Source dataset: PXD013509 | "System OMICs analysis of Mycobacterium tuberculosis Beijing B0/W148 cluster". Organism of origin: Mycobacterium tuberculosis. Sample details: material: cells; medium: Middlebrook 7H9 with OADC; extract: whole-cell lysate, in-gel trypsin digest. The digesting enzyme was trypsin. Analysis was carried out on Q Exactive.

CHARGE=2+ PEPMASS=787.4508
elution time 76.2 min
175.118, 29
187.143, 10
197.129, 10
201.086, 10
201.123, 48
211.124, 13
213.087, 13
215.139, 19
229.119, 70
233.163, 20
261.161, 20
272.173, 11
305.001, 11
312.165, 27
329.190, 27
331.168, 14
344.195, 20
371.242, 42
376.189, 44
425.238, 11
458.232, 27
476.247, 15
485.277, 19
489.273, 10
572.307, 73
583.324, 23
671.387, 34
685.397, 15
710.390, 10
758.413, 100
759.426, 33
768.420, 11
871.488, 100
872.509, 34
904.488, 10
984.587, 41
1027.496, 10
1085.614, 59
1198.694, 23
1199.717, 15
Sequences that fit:
1. DLFLTLLSVSGVGPR | secure
PTMs: none; Elemental formula: C72H120N18O21; Theoretical neutral mass: 1572.8875 Da; Precursor error: -0.3 ppm; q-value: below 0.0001; Source protein: Holliday junction branch migration complex subunit RuvA (ruvA, P9WGW3); Species: Mycobacterium tuberculosis; Order not shown by the fragments: D1-L2, G11-V12
Assigned peaks:
y1: 175.118
internal LT-28: 187.143
internal LT-18: 197.129
a2: 201.123
internal LT: 215.139
b2: 229.119
internal LF-28: 233.163
internal LF: 261.161
y2: 272.173
y3-17: 312.165
y3: 329.190
b3: 376.189
y5: 485.277
b4: 489.273
y6: 572.307
y7: 671.387
b6-18: 685.397
y8: 758.413
y9: 871.488
y10: 984.587
y11: 1085.614
y12: 1198.694